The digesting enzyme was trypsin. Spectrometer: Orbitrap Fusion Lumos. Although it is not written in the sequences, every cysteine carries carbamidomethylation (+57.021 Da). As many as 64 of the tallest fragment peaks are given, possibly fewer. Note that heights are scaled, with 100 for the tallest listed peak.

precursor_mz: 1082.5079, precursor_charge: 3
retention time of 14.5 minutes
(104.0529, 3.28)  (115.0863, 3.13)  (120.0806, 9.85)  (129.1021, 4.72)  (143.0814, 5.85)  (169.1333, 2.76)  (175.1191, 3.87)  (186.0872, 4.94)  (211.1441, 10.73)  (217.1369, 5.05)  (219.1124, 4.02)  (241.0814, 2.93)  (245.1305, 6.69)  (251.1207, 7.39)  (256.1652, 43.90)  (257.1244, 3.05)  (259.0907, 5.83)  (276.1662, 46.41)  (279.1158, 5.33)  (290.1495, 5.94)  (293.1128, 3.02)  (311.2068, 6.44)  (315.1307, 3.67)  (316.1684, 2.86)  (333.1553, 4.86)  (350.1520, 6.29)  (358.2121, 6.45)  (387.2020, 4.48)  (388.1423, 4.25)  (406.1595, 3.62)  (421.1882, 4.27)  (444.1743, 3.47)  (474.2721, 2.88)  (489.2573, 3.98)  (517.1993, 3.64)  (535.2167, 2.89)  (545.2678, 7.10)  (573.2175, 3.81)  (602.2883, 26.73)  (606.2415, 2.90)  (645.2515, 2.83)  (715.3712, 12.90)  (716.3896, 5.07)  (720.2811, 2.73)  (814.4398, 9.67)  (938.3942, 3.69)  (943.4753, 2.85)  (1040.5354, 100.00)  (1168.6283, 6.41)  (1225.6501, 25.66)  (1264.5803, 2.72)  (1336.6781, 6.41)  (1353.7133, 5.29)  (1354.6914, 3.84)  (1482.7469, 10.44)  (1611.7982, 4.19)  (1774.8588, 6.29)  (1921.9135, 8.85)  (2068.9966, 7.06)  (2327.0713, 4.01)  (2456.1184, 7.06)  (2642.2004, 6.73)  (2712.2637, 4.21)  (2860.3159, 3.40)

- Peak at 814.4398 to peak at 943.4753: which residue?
  With a residue mass of 129.0426, glutamate (E) matches the gap of 129.0355.

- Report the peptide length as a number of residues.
  Residues: 29.

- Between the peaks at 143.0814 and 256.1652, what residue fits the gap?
  The gap equals 113.0838 and corresponds to leucine or isoleucine (L/I), which has a residue mass of 113.0841.

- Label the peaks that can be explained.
  175.1191 y1 +R | 276.1662 y2 +T | 545.2678 y5 +GPD | 602.2883 y6 +G | 715.3712 y7 +L | 814.4398 y8 +V | 943.4753 y9 +E | 1040.5354 y10 +P | 1168.6283 y11 +K | 1225.6501 y12 +G | 1353.7133 y13 +Q | 1482.7469 y14 +E | 1611.7982 y15 +E | 1774.8588 y16 +Y | 1921.9135 y17 +F | 2068.9966 y18 +F | 2327.0713 y20 +EE | 2456.1184 y21 +E | 2712.2637 y24 +ANA | 143.0814 b2 +AA | 256.1652 b3 +L | 387.2020 b4 +M | 1336.6781 y13-NH3 | 115.0863 a2 | 186.0872 int(AN) | 217.1369 int(LM-CO) | 219.1124 int(FA) | 241.0814 int(EE-H2O) | 245.1305 int(LM) | 251.1207 int(MF-CO) | 257.1244 int(ANA) | 259.0907 int(EE) | 279.1158 int(MF) | 293.1128 int(YE) | 315.1307 int(NAE) | 316.1684 int(ALM) | 333.1553 int(FAN) | 350.1520 int(MFA) | 406.1595 int(EEF) | 444.1743 int(NAEE) | 104.0529 immonium M | 120.0806 immonium F

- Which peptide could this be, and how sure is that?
  AALMFANAEEEFFYEEQGKPEVLGGPDTR
Match confidence: very high

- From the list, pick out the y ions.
  y1, y2, y5, y6, y7, y8, y9, y10, y11, y12, y13, y14, y15, y16, y17, y18, y20, y21 and y24.